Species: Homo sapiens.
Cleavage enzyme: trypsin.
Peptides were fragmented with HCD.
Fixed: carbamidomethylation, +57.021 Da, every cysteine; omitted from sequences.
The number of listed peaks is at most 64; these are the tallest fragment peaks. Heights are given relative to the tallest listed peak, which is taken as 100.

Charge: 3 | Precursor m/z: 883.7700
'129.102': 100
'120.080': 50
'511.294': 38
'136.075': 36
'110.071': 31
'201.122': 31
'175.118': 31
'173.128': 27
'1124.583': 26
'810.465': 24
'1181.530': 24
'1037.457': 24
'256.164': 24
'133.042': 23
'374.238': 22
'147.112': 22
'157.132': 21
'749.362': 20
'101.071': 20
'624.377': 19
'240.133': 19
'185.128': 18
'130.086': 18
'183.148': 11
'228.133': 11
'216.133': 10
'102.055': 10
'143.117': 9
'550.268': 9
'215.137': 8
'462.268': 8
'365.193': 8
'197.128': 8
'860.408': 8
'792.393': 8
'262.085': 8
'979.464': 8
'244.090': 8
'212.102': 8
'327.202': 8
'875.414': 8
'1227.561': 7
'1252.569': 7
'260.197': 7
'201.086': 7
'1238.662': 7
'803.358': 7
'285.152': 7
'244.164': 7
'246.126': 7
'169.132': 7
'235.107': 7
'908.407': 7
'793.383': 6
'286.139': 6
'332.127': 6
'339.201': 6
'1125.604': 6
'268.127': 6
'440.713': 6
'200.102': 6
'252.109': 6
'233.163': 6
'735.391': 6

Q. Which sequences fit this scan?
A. FSKVEDMAELTCLN(deam)EASVLHNLK - 95%

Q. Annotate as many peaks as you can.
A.
* 147.112 = y1+
* 260.197 = y2+
* 374.238 = y3+
* 511.294 = y4+
* 624.377 = y5+
* 1125.604 = y10+
* 1238.662 = y11+
* 235.107 = b2+
* 462.268 = b4+
* 908.407 = b8+
* 1037.457 = b9+
* 129.102 = y1-H2O+
* 130.086 = y1-NH3+
* 332.127 = internal MAE
* 365.193 = internal LHN
* 102.055 = imm(E)
* 110.071 = imm(H)
* 120.080 = imm(F)
* 133.042 = imm(C(cam))

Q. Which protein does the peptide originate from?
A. Myosin-10 (MYH10, P35580), residues 84 to 106; the same sequence is also encoded elsewhere (other genes: 1).

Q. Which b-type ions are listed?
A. b2, b4, b8 and b9.

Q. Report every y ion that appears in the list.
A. y1, y2, y3, y4, y5, y10 and y11.

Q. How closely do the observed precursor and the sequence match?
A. Against the calculated m/z of 883.7681, the error is +2.1 ppm.